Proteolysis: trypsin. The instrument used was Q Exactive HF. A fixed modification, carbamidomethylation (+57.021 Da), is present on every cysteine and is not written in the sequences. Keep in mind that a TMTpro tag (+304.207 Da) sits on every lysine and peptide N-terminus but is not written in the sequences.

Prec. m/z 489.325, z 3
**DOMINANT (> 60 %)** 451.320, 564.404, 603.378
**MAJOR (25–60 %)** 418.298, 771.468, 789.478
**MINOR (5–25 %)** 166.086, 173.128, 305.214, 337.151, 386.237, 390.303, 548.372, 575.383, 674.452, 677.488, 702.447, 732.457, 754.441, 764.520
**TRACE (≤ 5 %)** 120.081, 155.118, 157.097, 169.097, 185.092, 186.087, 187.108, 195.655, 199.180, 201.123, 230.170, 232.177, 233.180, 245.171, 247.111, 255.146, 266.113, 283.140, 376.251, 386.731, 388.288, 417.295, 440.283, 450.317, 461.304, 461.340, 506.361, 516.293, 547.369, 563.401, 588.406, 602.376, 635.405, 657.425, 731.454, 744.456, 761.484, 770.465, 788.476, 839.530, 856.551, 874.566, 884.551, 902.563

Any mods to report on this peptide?
No.

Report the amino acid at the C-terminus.
Lysine, written K.

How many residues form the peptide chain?
8 amino acid residues.

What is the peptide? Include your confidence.
1) IANVSILK (0.95)

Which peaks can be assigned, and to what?
b3 603.378 | y2 564.404 | y1 451.320 | b5-H2O 771.468 | b1 418.298 | b5 789.478 | b4 702.447 | y3 677.488 | y4 764.520 | internal-SI-CO 173.128 | tag ion 305.214 | a1 390.303 | a4 674.452 | a3 575.383 | b6-H2O 884.551 | internal-AN 186.087 | internal-VS-H2O 169.097 | b6 902.563 | internal-SI 201.123 | a5 761.484 | a2 461.340 | internal-VS 187.108 | a6 874.566

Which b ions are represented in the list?
b1, b3, b4, b5 and b6.

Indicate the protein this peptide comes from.
Vacuolar protein sorting-associated protein 33B (Vps33b, Q63616), residues 52 to 59.

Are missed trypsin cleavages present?
No, none.

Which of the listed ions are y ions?
y1, y2, y3 and y4.